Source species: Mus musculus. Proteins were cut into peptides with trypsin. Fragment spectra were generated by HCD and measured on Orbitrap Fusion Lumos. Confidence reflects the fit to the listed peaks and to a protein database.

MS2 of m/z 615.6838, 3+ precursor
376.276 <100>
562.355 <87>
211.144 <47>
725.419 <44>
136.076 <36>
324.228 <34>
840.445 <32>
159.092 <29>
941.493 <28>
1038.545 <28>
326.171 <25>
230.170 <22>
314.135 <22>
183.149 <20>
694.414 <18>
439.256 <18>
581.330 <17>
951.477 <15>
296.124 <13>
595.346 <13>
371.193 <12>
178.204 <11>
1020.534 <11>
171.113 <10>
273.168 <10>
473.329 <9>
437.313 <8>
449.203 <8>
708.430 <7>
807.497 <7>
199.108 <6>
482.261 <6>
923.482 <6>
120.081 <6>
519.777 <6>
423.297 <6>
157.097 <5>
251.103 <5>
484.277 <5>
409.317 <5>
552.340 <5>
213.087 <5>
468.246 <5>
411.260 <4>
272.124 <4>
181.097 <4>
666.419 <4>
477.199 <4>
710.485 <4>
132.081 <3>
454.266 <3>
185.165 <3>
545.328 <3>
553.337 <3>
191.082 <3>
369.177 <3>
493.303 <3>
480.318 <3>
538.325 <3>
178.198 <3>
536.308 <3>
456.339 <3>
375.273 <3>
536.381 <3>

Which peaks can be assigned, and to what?
376.276 y1, 562.355 y2, 211.144 internal-PL, 725.419 y3, 136.076 imm. Y, 324.228 internal-PLI, 840.445 y4, 159.092 imm. W, 941.493 y5, 1038.545 y6, 326.171 internal-DPL, 230.170 whole tag, 314.135 internal-PTD, 183.149 internal-PL-CO, 694.414 b7, 439.256 internal-DPLI, 581.330 b6, 296.124 internal-PTD-H2O, 371.193 b4, 1020.534 y6-H2O, 171.113 internal-PT-CO, 273.168 y2-NH3 2+, 437.313 internal-PLII, 807.497 b8, 199.108 internal-PT, 923.482 y5-H2O, 519.777 y6 2+, 157.097 b2, 213.087 internal-DP, 468.246 b5, 272.124 internal-GVD, 181.097 internal-PT-H2O, 666.419 a7, 477.199 internal-PTDY, 545.328 y2-NH3, 553.337 a6, 369.177 internal-GVDP

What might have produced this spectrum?
* VGVDPLIIPTDYWK(+229.16) (99%)

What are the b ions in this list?
b2, b4, b5, b6, b7 and b8.

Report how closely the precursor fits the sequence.
A theoretical m/z of 615.6835 puts the error at +0.5 ppm.